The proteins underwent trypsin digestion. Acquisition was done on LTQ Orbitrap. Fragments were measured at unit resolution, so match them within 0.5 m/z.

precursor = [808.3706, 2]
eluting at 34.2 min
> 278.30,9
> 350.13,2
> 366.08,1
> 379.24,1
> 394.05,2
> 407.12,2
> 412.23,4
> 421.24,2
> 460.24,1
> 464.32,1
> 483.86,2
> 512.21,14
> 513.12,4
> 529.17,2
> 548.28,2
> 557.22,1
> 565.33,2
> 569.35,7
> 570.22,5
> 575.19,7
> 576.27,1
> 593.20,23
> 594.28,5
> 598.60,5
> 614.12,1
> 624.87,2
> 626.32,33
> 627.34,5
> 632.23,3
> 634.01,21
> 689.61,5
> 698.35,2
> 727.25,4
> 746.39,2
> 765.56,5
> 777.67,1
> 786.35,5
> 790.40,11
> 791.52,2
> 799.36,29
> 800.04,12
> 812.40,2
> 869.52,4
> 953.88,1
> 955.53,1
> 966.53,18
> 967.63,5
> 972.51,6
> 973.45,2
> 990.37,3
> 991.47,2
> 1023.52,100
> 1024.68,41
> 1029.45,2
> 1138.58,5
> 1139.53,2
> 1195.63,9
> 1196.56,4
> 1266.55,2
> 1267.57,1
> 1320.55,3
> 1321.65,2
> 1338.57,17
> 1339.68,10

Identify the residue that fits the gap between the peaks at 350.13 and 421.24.
They sit 71.11 apart, and that matches alanine (A) (residue mass 71.04).

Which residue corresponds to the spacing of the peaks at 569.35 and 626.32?
A difference of 56.97 is observed; it matches glycine (G), residue mass 57.02.

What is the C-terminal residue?
R, arginine.

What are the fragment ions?
278.30,y2
350.13,b3
421.24,b4
460.24,b5-H2O
512.21,y4 or y10++
569.35,y5
575.19,b6-H2O
576.27,b6-H2O isotope
593.20,b6
594.28,b6 isotope
624.87,y13-H2O++
626.32,y6
627.34,y6 isotope
632.23,b7-H2O
634.01,y13++
698.35,y14++
786.35,b9-H2O
799.36,precursor-H2O++
812.40,y7
869.52,y8
966.53,y9
967.63,y9 isotope
972.51,b10-H2O
973.45,b10-H2O isotope
990.37,b10
991.47,b10 isotope
1023.52,y10
1024.68,y10 isotope
1029.45,b11-H2O
1138.58,y11
1139.53,y11 isotope
1195.63,y12
1196.56,y12 isotope
1320.55,b14-H2O
1321.65,b14-H2O isotope
1338.57,b14
1339.68,b14 isotope

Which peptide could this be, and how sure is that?
YGEAGDGPGWGGPHPR[Label:13C(6)] (confidence 0.99)

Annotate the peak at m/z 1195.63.
Peak at m/z 1195.63, assigned y12: the last 12 residues (GDGPGWGGPHPR), charge 1+.

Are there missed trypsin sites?
No site was missed.